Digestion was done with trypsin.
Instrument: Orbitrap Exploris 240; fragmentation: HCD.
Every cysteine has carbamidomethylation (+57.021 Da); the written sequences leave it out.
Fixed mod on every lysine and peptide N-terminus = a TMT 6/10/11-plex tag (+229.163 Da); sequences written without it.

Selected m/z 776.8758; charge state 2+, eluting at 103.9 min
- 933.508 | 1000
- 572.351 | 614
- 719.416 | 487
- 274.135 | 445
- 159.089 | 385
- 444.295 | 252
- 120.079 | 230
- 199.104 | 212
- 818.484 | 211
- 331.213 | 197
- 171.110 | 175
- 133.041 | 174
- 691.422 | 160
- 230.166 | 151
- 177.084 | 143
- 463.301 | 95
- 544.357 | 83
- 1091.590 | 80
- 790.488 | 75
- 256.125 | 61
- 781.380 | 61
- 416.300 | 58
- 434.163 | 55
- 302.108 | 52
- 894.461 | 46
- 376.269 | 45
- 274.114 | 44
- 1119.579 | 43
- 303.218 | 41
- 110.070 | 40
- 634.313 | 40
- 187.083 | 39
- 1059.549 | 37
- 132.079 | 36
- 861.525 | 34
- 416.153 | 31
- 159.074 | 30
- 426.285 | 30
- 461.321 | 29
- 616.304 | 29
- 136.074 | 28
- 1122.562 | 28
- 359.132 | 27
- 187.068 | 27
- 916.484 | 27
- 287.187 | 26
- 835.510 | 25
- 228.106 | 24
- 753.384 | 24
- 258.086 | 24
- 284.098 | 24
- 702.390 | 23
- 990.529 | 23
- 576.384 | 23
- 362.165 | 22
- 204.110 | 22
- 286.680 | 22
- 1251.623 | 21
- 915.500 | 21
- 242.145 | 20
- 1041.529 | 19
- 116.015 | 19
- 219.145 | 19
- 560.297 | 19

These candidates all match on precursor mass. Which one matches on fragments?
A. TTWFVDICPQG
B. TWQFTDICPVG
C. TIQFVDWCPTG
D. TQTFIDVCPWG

Chosen: C (TIQFVDWCPTG).

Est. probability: 99%
Peak labels: 177.084 y2, 274.135 y3, 434.163 y4, 331.213 b1, 444.295 b2, 572.351 b3, 719.416 b4, 818.484 b5, 933.508 b6, 1119.579 b7, 159.074 y2-H2O, 256.125 y3-H2O, 416.153 y4-H2O, 426.285 b2-H2O, 702.390 b4-NH3, 915.500 b6-H2O, 916.484 b6-NH3, 303.218 a1, 416.300 a2, 544.357 a3, 691.422 a4, 790.488 a5, 1091.590 a7, 171.110 int(PT-CO), 199.104 int(PT), 242.145 int(IQ), 258.086 int(CP), 274.114 int(DW-CO), 302.108 int(DW), 359.132 int(CPT), 362.165 int(FVD), 120.079 Imm-F, 133.041 Imm-C(cam), 159.089 Imm-W, 230.166 intact tag